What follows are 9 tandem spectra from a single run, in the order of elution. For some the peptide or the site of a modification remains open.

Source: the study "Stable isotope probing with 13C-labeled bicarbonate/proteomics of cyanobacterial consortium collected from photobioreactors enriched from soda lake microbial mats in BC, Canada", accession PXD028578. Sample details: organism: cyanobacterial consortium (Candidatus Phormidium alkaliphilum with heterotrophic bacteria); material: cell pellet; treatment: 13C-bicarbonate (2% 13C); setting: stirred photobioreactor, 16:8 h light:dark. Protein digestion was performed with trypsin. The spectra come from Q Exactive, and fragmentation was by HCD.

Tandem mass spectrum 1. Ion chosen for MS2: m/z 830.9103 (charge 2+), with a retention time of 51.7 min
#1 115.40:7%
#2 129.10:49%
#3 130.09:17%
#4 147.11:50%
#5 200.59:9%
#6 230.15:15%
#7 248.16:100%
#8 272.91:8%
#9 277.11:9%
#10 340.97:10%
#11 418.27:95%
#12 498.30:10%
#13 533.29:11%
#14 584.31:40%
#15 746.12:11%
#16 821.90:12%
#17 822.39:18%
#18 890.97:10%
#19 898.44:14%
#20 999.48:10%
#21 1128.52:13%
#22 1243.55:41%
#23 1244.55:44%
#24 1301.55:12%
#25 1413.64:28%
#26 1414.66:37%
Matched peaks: no assignments
Suggested sequence: none found
Observed mass: 1659.806 Da

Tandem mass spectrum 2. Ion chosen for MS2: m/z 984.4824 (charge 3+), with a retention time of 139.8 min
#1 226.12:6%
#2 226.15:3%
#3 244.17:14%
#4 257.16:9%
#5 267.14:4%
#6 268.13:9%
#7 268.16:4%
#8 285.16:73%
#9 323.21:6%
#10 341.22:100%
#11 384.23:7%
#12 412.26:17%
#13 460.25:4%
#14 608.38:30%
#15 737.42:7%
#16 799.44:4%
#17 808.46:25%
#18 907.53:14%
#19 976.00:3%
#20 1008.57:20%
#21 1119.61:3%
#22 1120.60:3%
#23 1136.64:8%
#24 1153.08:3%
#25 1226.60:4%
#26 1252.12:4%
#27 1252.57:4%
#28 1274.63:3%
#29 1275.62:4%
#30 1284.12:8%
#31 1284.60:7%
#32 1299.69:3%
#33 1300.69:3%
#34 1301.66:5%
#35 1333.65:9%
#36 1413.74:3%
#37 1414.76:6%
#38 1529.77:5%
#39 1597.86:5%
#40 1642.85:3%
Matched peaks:
ion	m/z
y2	244.17
y3	341.22
y22(2+)	1226.60
y23(2+)	1284.12
y24(2+)	1333.65
b3	285.16
b4	384.23
y2-18	226.15
y3-18	323.21
y23-64(2+)	1252.12
y23-17(2+)	1275.62
y24-64(2+)	1301.66
b3-18	267.14
b3-17	268.13
a3	257.16
Suggested sequence: NAVVDM(+15.99)GFDTSKLDNYQTVAEPVVPPK selected as M+1
Estimated probability: 55%
Not ruled out: none in contention
Observed mass: 2950.425 Da (M+1 peak)

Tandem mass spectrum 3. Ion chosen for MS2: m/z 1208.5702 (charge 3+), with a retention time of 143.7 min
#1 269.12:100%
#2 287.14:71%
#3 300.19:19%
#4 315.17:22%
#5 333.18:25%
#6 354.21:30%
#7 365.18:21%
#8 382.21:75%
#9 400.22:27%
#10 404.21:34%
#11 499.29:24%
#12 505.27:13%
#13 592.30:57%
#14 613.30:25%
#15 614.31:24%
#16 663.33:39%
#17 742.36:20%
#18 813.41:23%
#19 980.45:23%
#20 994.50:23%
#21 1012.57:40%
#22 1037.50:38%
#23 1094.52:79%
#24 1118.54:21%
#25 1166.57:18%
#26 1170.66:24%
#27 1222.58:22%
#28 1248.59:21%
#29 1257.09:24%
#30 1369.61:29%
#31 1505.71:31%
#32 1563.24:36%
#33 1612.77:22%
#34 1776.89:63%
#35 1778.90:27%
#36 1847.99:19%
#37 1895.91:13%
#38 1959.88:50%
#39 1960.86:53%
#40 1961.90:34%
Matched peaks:
ion	m/z
y3	333.18
y4	404.21
y5	505.27
y6	592.30
y7	663.33
y10	1037.50
y11	1094.52
y12	1222.58
y22(2+)	1248.59
y3-18	315.17
b23-17(2+)	1257.09
internal GPN	269.12
internal SLV	300.19
Suggested sequence: SQ(+0.98)SLVDGAAQAVYNKFPYTTQMQGPNYASTAEGK
Estimated probability: 30%
Not ruled out: SQSLVDGAAQ(+0.98)AVYNKFPYTTQMQGPNYASTAEGK - 20%; SQSLVDGAAQAVYNKFPYTTQMQGPNYASTAEGK selected as M+1 - 20%; SQSLVDGAAQAVYN(+0.98)KFPYTTQMQGPNYASTAEGK - 10%
Observed mass: 3622.689 Da

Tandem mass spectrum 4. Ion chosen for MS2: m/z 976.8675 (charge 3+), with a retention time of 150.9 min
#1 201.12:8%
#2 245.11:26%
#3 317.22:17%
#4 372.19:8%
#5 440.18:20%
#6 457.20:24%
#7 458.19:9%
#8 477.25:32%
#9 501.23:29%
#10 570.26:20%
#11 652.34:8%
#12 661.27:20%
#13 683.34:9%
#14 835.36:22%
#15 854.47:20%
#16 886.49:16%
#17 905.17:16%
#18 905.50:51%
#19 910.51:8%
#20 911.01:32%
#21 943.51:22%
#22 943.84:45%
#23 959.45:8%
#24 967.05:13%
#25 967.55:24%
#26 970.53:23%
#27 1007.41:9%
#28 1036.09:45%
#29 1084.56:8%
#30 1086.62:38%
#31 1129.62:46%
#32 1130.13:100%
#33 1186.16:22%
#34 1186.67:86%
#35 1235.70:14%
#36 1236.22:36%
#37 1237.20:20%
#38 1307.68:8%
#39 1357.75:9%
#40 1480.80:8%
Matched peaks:
ion	m/z
y15(2+)	910.51
y16(2+)	967.05
y19(2+)	1129.62
y20(2+)	1186.16
y21(2+)	1235.70
y24(3+)	905.17
y25(3+)	943.51
b5	458.19
b20(2+)	1084.56
b5-18	440.18
prec-18(3+)	970.53
y24(3+) iso1	905.50
y15(2+) iso1	911.01
y25(3+) iso1	943.84
y16(2+) iso1	967.55
y19(2+) iso1	1130.13
y20(2+) iso1	1186.67
Suggested sequence: VN(+0.98)GGEVLSTHIIARPHENLEYVLPIR selected as M+1
Estimated probability: 45%
Not ruled out: VNGGEVLSTHIIARPHENLEYVLPIR selected as M+2 - 10%
The 1 Da shift has two readings: isotope or deamidation.
Observed mass: 2927.581 Da (M+1 peak)

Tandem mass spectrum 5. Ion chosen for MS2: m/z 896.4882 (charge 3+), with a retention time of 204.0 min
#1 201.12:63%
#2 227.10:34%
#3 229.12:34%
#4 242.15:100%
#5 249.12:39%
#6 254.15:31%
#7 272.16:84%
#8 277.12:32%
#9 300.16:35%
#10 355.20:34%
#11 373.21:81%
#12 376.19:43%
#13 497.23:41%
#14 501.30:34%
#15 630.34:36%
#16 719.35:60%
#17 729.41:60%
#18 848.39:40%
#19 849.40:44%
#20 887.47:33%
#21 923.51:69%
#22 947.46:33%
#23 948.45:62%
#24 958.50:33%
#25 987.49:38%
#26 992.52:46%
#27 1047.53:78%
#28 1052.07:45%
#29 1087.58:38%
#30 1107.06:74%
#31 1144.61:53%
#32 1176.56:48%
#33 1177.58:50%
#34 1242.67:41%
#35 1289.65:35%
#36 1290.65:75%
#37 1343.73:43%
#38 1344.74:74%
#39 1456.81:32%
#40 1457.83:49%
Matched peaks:
ion	m/z
y3	373.21
y4	501.30
y5	630.34
y6	729.41
y11	1242.67
y12	1343.73
y13	1456.81
y16(2+)	887.47
b3	272.16
y3-18	355.20
y4-18(2+)	242.15
b3-18	254.15
b5-17	497.23
y12 iso1	1344.74
y13 iso1	1457.83
Suggested sequence: SAIQNAGSIAGM(+15.99)ILTTEALVVEKPEK selected as M+1
Estimated probability: 80%
Not ruled out: SAIQN(+0.98)AGSIAGM(+15.99)ILTTEALVVEKPEK - 5%
The 1 Da shift has two readings: isotope or deamidation.
Observed mass: 2686.443 Da (M+1 peak)

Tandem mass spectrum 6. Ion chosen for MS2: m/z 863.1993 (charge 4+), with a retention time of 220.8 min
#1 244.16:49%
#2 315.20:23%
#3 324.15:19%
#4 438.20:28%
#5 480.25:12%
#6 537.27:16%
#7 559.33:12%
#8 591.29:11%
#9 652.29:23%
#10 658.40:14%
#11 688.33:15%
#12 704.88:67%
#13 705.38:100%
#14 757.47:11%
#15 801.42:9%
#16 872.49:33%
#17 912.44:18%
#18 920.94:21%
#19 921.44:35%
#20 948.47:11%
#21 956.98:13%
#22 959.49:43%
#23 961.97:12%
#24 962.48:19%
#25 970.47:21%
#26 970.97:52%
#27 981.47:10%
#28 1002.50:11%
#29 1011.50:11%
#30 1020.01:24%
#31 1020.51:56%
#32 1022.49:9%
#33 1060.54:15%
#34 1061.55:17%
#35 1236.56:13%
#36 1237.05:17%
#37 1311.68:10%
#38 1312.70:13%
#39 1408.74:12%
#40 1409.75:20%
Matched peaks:
ion	m/z
y2	244.16
y3	315.20
y5	559.33
y6	658.40
y7	757.47
y8	872.49
y12	1311.68
y13	1408.74
y13(2+)	704.88
b17(2+)	920.94
b18(2+)	970.47
b19(2+)	1020.01
b17-17(2+)	912.44
b18-17(2+)	961.97
b19-17(2+)	1011.50
internal PPE	324.15
internal PPEN	438.20
internal PPENV	537.27
internal PPENVD	652.29
y13(2+) iso1	705.38
b17(2+) iso1	921.44
b18(2+) iso1	970.97
b19(2+) iso1	1020.51
y13 iso1	1409.75
Suggested sequence: EGDVLAFAHGFNIHFGQVVPPENVDVVMIAPK selected as M+3
Estimated probability: 90%
Not ruled out: none in contention
Theoretical neutral mass: 3445.7493 Da; Bond coverage: 10 of 31; Observed mass: 3448.768 Da (M+3 peak); Order not shown by the fragments: E1-Q17, P21-V24, M28-I29, P31-K32

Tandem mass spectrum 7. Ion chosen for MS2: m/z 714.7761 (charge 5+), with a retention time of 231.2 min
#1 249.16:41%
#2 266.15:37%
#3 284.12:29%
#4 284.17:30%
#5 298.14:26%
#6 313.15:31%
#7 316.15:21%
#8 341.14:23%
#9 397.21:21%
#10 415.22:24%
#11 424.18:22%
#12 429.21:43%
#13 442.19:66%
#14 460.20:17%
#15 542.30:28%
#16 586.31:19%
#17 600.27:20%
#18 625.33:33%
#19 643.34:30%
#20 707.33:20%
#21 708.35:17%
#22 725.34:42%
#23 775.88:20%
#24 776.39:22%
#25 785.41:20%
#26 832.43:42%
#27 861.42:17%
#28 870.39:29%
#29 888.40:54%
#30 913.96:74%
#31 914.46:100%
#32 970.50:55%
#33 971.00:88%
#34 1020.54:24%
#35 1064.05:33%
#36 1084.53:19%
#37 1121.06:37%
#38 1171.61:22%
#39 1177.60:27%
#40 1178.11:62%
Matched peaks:
ion	m/z
y2	284.17
y12(2+)	776.39
y14(2+)	914.46
y15(2+)	971.00
y16(2+)	1020.54
y17(2+)	1064.05
y19(2+)	1178.11
b5	460.20
b8	725.34
b9	888.40
b4-18	341.14
b5-18	442.19
b8-18	707.33
b9-18	870.39
b11-18	1084.53
internal PPA	266.15
internal LDS-18	298.14
internal LDS	316.15
internal PPAY	429.21
internal PPAYI	542.30
internal PPAYIT	643.34
Suggested sequence: ETGATPPAYITILDSVIYLEN(+0.98)PKHYEKQLHK
Estimated probability: 50%
Not ruled out: ETGATPPAYITILDSVIYLENPKHYEKQ(+0.98)LHK - 25%
Same sequence; the site is what is uncertain.
Observed mass: 3568.844 Da

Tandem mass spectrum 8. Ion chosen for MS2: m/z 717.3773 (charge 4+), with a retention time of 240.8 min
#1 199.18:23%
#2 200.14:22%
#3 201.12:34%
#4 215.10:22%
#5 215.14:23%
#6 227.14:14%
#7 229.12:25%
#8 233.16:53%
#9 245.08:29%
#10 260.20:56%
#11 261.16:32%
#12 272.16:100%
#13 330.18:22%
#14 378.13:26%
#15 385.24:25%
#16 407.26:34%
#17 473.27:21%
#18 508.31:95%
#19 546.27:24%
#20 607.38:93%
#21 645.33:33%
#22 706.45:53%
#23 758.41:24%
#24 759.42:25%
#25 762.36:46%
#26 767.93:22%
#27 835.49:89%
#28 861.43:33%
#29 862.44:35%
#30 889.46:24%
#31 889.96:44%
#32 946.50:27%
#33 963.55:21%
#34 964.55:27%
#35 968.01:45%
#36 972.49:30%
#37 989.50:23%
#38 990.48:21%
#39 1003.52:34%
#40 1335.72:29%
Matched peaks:
ion	m/z
y2	260.20
y3	407.26
y4	508.31
y5	607.38
y6	706.45
y7	835.49
y8	963.55
y8-18(2+)	473.27
internal FDD	378.13
y8 iso1	964.55
Suggested sequence: TGVVFDDVAGIEEAKEELQEVVTFLK selected as M+1
Estimated probability: 90%
Not ruled out: none in contention
Theoretical neutral mass: 2864.4695 Da; Bond coverage: 7 of 25; Observed mass: 2865.480 Da (M+1 peak); Order not shown by the fragments: T1-L18, L25-K26

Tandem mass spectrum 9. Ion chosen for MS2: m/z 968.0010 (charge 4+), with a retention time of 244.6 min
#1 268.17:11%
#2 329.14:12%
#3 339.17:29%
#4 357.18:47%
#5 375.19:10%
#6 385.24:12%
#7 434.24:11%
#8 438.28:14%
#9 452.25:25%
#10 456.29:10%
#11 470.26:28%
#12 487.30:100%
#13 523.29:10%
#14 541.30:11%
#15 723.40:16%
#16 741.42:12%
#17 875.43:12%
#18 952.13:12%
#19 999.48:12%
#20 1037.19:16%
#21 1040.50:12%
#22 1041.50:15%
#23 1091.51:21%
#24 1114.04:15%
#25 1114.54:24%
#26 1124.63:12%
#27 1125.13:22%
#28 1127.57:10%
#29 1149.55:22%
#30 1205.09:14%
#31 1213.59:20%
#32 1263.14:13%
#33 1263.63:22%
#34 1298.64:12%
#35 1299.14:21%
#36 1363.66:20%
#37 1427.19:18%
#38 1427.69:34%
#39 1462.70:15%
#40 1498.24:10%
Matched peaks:
ion	m/z
y4	487.30
y7	875.43
y9	1091.51
y18(2+)	1040.50
y19(2+)	1114.04
y20(2+)	1149.55
y21(2+)	1213.59
y22(2+)	1263.14
y23(2+)	1298.64
y26(2+)	1427.19
y27(2+)	1462.70
y28(2+)	1498.24
b4	375.19
y21-17(2+)	1205.09
b4-18	357.18
b5-18	470.26
b6-18	541.30
b8-18	741.42
b13-18	1124.63
internal AGAE	329.14
internal IATV	385.24
y19(2+) iso1	1114.54
y23(2+) iso1	1299.14
y26(2+) iso1	1427.69
Suggested sequence: ATTTIATVLAAGAEAVQAFSDIDKLM(+15.99)AVSESWDPSKR selected as M+2
Estimated probability: 90%
Not ruled out: none in contention
Theoretical neutral mass: 3865.9408 Da; Bond coverage: 13 of 36; Observed mass: 3867.975 Da (M+2 peak); Order not shown by the fragments: A1-T4, I5-L9, G12-E14, S20-V28, S29-E30, S31-D33, P34-R37